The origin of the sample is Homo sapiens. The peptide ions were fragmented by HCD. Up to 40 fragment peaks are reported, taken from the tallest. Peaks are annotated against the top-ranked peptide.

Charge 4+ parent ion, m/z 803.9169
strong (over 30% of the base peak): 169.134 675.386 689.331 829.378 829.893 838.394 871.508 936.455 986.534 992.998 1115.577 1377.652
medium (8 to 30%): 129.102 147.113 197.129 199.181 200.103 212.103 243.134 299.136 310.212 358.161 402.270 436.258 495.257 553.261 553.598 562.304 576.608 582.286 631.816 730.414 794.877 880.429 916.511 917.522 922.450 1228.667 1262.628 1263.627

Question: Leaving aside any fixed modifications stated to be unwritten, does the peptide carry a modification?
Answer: Affirmative: carbamidomethylation on C25.

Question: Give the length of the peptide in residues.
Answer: Residue count: 29.

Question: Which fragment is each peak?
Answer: y1 147.113 | y4 402.270 | y5 562.304 | y6 675.386 | y8 871.508 | y8++ 436.258 | y9 986.534 | y10 1115.577 | y11 1228.667 | b8 880.429 | b10++ 582.286 | b11 1262.628 | b11++ 631.816 | b12 1377.652 | b12++ 689.331 | b14++ 794.877 | b15++ 838.394 | b17++ 936.455 | b18++ 992.998 | y1-H2O 129.102 | internal PV-CO 169.134 | internal PV 197.129 | internal PN 212.103 | internal LE 243.134 | internal PNS 299.136 | internal PVL 310.212 | internal LED 358.161 | internal PNSPV 495.257 | b11 isotope 1263.627

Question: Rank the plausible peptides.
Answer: ALGSHREEPWVDPNSPVLLEDPVLC[+57.0215]ALAK
Reliability: very strong
Next best: none in contention

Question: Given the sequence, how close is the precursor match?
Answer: +1.5 ppm, based on a calculated m/z of 803.9157.

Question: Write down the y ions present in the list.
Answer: y1, y4, y5, y6, y8, y9, y10 and y11.